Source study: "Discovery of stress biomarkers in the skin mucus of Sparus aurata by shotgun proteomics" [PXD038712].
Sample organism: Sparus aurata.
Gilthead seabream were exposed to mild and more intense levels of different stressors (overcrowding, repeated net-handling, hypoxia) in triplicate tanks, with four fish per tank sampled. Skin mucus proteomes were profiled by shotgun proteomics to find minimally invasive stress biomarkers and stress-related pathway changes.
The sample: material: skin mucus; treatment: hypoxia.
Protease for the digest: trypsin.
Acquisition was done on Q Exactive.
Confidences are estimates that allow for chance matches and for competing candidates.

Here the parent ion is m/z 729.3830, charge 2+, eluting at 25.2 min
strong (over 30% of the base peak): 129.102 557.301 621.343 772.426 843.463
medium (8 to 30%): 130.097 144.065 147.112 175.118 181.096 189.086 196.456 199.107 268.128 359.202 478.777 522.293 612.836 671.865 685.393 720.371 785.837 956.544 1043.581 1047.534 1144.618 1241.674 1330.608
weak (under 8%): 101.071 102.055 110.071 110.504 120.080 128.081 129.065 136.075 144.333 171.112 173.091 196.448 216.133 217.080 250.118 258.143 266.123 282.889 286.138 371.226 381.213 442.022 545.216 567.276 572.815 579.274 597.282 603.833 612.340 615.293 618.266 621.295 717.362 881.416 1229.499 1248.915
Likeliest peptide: DTPTSLASKPTPSR (almost certain, 99%)
Elemental formula: C61H104N18O23; Theoretical neutral mass: 1456.7522 Da; Share of listed intensity explained: 63%; Bond coverage: 11 of 13; Species: Sparus aurata; Neutral mass: 1456.751 Da; Order not fixed by the main ion series: P10-T11, P12-S13
Fragment assignments: 621.343 -> y(12)(2+) | 557.301 -> y(5) | 843.463 -> y(8) | 772.426 -> y(7) | 1043.581 -> y(10) | 1241.674 -> y(12) | 685.393 -> y(6) | 189.086 -> a(2) | 199.107 -> internal TP | 956.544 -> y(9) | 720.371 -> prec-H2O(2+) | 671.865 -> y(13)(2+) | 522.293 -> y(10)(2+) | 1144.618 -> y(11) | 359.202 -> y(3) | 478.777 -> y(9)(2+) | 175.118 -> y(1) | 181.096 -> internal TP-H2O | 286.138 -> a(3) | 572.815 -> y(11)(2+) | 597.282 -> b(6)-H2O | 216.133 -> internal SK | 171.112 -> internal TP-CO | 612.340 -> y(12)-H2O(2+) | 217.080 -> b(2) | 615.293 -> b(6)